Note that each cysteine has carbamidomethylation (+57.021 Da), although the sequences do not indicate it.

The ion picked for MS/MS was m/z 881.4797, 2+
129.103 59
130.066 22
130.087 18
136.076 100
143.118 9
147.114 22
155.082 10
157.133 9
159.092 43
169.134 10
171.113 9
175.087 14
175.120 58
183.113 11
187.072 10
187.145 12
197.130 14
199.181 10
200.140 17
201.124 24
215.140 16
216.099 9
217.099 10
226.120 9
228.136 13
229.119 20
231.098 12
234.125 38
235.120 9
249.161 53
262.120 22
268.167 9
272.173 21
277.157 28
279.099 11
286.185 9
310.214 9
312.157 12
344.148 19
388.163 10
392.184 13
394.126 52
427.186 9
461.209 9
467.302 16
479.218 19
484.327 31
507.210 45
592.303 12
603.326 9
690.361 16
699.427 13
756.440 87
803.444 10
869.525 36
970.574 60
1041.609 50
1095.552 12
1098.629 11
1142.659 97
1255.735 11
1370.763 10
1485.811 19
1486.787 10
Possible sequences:
#1 IYDDITATIGNTPLVR (99%)
Calculated monoisotopic mass: 1760.9309 Da | Error: +7.9 ppm | Explained intensity: 64% | Precursor neutral mass: 1760.945 Da | Residues the ladder does not order: I1-Y2, G10-T12, P13-V15
Labelled peaks: 136.076: imm. Y, 143.118: internal IG-28, 171.113: internal IG, 175.120: y1, 187.145: internal IT-28, 197.130: internal IT-18, 201.124: internal DI-28, 215.140: internal IT, 216.099: internal NT, 229.119: internal DI, 249.161: a2, 277.157: b2, 279.099: internal YD, 310.214: internal PLV, 344.148: internal DDI, 392.184: b3, 394.126: internal YDD, 467.302: y4-17, 479.218: a4, 484.327: y4, 507.210: b4, 756.440: y7, 869.525: y8, 970.574: y9, 1041.609: y10, 1142.659: y11, 1255.735: y12, 1370.763: y13, 1485.811: y14
Another precursor seems to contribute: NFSGMMYEISHYGVK/2 at m/z 881.91, with 147.114: y1, 262.120: b2, 603.326: y5, 690.361: y6, 803.444: y7, 1095.552: y9

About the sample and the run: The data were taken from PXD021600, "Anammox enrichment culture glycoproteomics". Species listed for the study: Candidatus Kuenenia stuttgartensis and Candidatus Brocadia sapporoensis. Bead-beating lysis, TCA precipitation, reduction/alkylation, trypsin digestion, HLB desalting, optional ZIC glycopeptide enrichment or in-gel digestion; nanoLC C18 on Q Exactive Plus, DDA top10 (MS2 17K or 140K resolution). enzyme=trypsin. Precursors were fragmented using HCD.